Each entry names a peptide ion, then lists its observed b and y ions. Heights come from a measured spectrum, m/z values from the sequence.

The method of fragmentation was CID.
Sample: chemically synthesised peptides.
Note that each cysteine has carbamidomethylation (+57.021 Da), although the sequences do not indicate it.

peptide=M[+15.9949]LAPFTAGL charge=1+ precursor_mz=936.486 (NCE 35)
332.164 5 b3
576.285 10 b5
605.329 100 y6
676.366 21 y7
677.333 9 b6
748.370 48 b7
805.391 16 b8

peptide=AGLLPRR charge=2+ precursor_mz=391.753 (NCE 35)
129.066 4 b2
175.119 67 y1
242.150 77 b3
271.182 27 y4++
304.698 2 b6++
327.724 48 y5++
331.220 4 y2
355.234 11 b4
356.235 31 y6++
428.273 100 y3
452.287 2 b5
541.357 14 y4
608.388 32 b6
654.441 2 y5

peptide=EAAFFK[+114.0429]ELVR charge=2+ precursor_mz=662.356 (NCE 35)
201.087 2 b2
272.124 11 b3
274.187 33 y2
379.730 2 y5++
387.271 23 y3
419.193 7 b4
453.264 26 y6++
516.314 65 y4
525.766 28 b8++
526.798 69 y7++
562.317 72 y8++
566.261 7 b5
597.835 11 y9++
758.452 98 y5
808.399 13 b6
905.520 100 y6
937.441 5 b7
1050.526 16 b8
1052.589 33 y7
1123.626 8 y8
1149.594 18 b9

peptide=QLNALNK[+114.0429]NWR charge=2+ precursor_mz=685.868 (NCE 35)
242.150 7 b2
356.193 9 b3
361.198 26 y2
416.215 3 y5++
427.230 11 b4
448.751 2 b7++
472.757 6 y6++
475.241 42 y3
505.773 4 b8++
508.275 24 y7++
540.314 20 b5
565.297 41 y8++
598.812 6 b9++
621.839 14 y9++
654.357 15 b6
717.379 32 y4
831.422 100 y5
896.495 5 b7
944.506 38 y6
1010.538 4 b8
1015.543 18 y7
1129.586 27 y8
1196.617 7 b9
1242.670 2 y9

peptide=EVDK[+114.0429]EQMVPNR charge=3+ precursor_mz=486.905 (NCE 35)
175.119 2 y1
193.611 5 y3++
229.118 1 b2
243.145 5 y4++
289.162 2 y2
308.665 3 y5++
358.167 2 b5++
372.695 5 y6++
386.215 100 y3
422.196 2 b6++
437.216 4 y7++
537.250 15 b8++
558.285 2 y8++
586.283 1 b4
615.798 6 y9++
616.324 20 y5
715.326 1 b5

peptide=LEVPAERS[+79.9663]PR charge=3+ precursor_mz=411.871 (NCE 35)
136.589 3 y2++
175.119 3 y1
243.134 45 b2
272.172 44 y2
298.139 2 y4++
342.202 10 b3
362.661 5 y5++
398.179 10 y6++
398.222 6 b7++
446.705 40 y7++
481.721 6 b8++
496.240 100 y8++
510.292 1 b5
530.247 16 b9++
560.761 17 y9++
595.271 1 y4
639.335 2 b6

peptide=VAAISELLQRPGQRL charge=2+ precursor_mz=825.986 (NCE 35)
484.293 33 y8++
541.322 67 b10++
570.336 100 y5
571.309 33 b6
648.873 11 y11++
684.393 33 b7
740.933 22 y13++
760.439 56 b14++
797.477 11 b8
1081.636 100 b10
1363.769 11 b13

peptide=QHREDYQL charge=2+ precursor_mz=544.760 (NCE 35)
415.183 44 b6++
423.224 22 y3
479.212 100 b7++
666.295 11 b5
823.394 11 y6
829.359 22 b6

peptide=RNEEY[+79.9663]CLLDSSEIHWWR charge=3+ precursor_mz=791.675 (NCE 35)
271.151 8 b2
342.672 30 y4++
361.198 32 y2
386.637 4 b5++
399.214 11 y5++
400.194 12 b3
463.735 5 y6++
466.652 7 b6++
507.251 16 y7++
523.194 16 b7++
529.237 17 b4
547.278 93 y3
550.767 64 y8++
579.736 11 b8++
608.281 25 y9++
637.250 20 b9++
664.823 19 y10++
680.766 26 b10++
684.336 100 y4
721.365 15 y11++
724.282 8 b11++
772.266 44 b5
797.421 20 y5
801.380 3 y12++
845.345 6 b13++
913.874 47 b14++
922.895 10 y13++
926.463 33 y6
932.297 41 b6
987.416 12 y14++
1006.914 22 b15++
1013.495 34 y7
1045.381 61 b7
1051.938 7 y15++
1099.954 18 b16++
1100.527 58 y8
1108.959 3 y16++
1158.465 31 b8
1215.554 53 y9
1273.492 43 b9
1328.638 10 y10
1360.524 3 b10
1441.722 2 y11
1576.599 9 b12
1689.683 12 b13

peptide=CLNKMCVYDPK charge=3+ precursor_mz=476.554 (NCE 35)
147.113 1 y1
244.166 32 y2
274.122 1 b2
391.181 5 y6++
404.169 3 b6++
453.703 7 b7++
456.701 2 y7++
522.256 1 y4
535.235 2 b8++
577.770 4 y9++
592.748 100 b9++
621.324 2 y5
807.331 2 b6
906.399 3 b7
912.395 1 y7

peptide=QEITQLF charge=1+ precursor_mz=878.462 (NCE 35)
371.193 6 b3
407.229 6 y3
472.240 14 b4
600.299 26 b5
621.361 1 y5
713.383 100 b6

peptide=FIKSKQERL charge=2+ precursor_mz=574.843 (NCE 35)
261.160 6 b2
288.203 7 y2
380.719 3 y6++
389.255 15 b3
417.246 6 y3
444.767 100 y7++
476.287 8 b4
501.309 20 y8++
509.296 22 b8++
545.304 21 y4
604.382 4 b5
673.399 19 y5
732.440 2 b6
760.431 74 y6
861.483 4 b7
888.526 37 y7

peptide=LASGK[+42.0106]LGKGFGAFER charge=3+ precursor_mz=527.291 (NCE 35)
185.128 5 b2
363.682 2 y6++
399.248 2 b8++
451.230 5 y3
456.240 1 y8++
484.751 8 y9++
499.287 3 b5
501.293 8 b10++
522.267 3 y4
541.293 7 y10++
565.322 3 b12++
579.289 17 y5
612.372 2 b6
626.346 2 y11++
654.857 8 y12++
669.393 1 b7
698.373 100 y13++
726.357 2 y6
733.891 12 y14++
783.378 5 y7
854.509 2 b9